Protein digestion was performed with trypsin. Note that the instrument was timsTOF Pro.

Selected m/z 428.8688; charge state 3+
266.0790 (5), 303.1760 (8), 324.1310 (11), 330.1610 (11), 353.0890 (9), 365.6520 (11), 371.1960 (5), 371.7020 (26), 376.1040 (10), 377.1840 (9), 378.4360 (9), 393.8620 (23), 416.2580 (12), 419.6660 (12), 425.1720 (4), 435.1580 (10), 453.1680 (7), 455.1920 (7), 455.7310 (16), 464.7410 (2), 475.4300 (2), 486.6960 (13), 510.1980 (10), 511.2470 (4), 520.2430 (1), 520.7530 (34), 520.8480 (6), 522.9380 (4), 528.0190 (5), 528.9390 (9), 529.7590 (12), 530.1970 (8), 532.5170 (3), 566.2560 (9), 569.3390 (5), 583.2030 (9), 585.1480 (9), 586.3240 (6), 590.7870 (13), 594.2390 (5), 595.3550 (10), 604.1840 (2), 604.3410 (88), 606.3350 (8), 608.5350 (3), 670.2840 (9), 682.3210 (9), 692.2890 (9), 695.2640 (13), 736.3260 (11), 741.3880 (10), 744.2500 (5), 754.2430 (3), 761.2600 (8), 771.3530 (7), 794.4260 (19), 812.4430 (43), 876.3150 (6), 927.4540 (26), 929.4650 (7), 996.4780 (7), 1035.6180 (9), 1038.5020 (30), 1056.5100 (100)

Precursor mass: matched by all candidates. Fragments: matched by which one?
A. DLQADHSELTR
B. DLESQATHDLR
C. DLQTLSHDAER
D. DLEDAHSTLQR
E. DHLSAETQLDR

DLEDAHSTLQR, candidate D. For the b and y ions, the match counts are 2 for A, 2 for B, 1 for C, 7 for D and 0 for E.

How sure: 90%
Interpreted peaks:
  1056.51 y9
  604.34 y5
  812.44 y7
  1038.50 y9-H2O
  927.45 y8
  794.43 y7-H2O
  455.73 y8-NH3^2
  416.26 y3
  324.13 internal-DAH
  330.16 a3
  741.39 y6
  303.18 y2
  453.17 internal-EDAH
  586.32 y5-H2O
  371.20 y6^2
  520.24 y9-NH3^2